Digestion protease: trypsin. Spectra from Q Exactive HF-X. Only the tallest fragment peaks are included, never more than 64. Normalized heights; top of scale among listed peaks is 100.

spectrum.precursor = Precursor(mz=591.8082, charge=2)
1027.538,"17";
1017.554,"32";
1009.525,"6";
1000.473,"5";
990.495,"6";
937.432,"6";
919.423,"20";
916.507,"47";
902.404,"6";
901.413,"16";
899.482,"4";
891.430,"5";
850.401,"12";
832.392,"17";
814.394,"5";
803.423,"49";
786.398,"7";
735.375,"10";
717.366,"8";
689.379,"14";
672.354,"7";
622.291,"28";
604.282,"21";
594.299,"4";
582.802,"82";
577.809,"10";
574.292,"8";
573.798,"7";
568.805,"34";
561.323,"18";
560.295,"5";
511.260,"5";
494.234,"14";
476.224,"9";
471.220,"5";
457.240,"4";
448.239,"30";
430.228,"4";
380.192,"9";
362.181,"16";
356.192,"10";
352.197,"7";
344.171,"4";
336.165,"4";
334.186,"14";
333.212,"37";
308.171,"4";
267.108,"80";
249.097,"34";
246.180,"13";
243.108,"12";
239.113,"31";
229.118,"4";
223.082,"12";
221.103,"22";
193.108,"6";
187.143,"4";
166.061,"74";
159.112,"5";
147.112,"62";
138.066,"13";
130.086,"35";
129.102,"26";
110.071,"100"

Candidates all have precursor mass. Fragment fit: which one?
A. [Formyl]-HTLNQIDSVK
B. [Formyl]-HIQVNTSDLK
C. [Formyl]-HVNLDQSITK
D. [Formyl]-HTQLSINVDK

Select A ([Formyl]-HTLNQIDSVK).

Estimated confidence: 0.90
Matched peaks:
imm. H: 110.07
prec-H2O++: 582.80
b2+: 267.11
b1+: 166.06
y1+: 147.11
y7+: 803.42
y8+: 916.51
y3+: 333.21
y1-NH3+: 130.09
b2-H2O+: 249.10
y9+: 1017.55
a2+: 239.11
y4+: 448.24
b5+: 622.29
y1-H2O+: 129.10
b5-H2O+: 604.28
b8-H2O+: 919.42
y5+: 561.32
b7-H2O+: 832.39
b3-H2O+: 362.18
y6+: 689.38
b4+: 494.23
y2+: 246.18
a1+: 138.07
NQ internal: 243.11
b7+: 850.40
b6+: 735.38
LNQ internal: 356.19
b4-H2O+: 476.22
b3+: 380.19
b6-H2O+: 717.37
a3+: 352.20
y6-NH3+: 672.35
y7-NH3+: 786.40
b8+: 937.43
NQID internal: 471.22
a5+: 594.30
ID internal: 229.12
TLNQ internal: 457.24
y4-H2O+: 430.23
y8-NH3+: 899.48